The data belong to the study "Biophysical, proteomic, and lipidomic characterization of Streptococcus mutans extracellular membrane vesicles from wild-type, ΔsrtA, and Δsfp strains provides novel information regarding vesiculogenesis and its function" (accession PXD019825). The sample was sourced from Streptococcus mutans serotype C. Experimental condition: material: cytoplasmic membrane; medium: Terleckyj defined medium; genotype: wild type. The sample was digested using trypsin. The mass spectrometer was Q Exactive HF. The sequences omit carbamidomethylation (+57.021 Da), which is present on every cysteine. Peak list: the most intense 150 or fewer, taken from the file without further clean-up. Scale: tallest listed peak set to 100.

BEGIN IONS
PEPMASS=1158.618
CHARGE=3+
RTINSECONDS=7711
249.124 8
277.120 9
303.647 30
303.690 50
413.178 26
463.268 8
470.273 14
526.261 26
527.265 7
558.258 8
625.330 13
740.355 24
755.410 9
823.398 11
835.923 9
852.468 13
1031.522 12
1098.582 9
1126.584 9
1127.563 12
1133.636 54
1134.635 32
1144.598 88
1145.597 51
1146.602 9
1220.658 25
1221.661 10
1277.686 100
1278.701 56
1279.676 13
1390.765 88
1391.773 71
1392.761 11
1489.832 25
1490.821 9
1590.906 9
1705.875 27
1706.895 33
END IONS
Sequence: EFIDAVKNNIPSNNLVDTVIGSPALFLEGMKK, fairly confident
Mods: none
Formula: C156H253N39O48S
Calculated mass: 3472.8276 Da
Matched intensity: 77%
Cleavages seen: 11 of 31
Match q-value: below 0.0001
Taxon: Streptococcus mutans
Observed mass: 3472.832 Da
Order not fixed by the main ion series: E1-F2, I3-N9, P11-D17, P23-L25, F26-E28, G29-K32
Marked peaks: 463.268 [y4], 852.468 [y7], 1133.636 [y10], 1220.658 [y11], 1277.686 [y12], 1390.765 [y13], 1489.832 [y14], 1590.906 [y15], 277.120 [b2], 1031.522 [b9], 1144.598 [b10], 558.258 [b5-H2O], 1126.584 [b10-H2O], 1127.563 [b10-NH3], 249.124 [a2], 413.178 [int(PSNN)], 470.273 [int(KNNI)], 526.261 [int(PSNNL)], 625.330 [int(PSNNLV)], 527.265 [int(PSNNL) isotope], 1134.635 [y10 isotope], 1145.597 [b10 isotope], 1146.602 [b10 2nd isotope], 1221.661 [y11 isotope], 1278.701 [y12 isotope], 1391.773 [y13 isotope]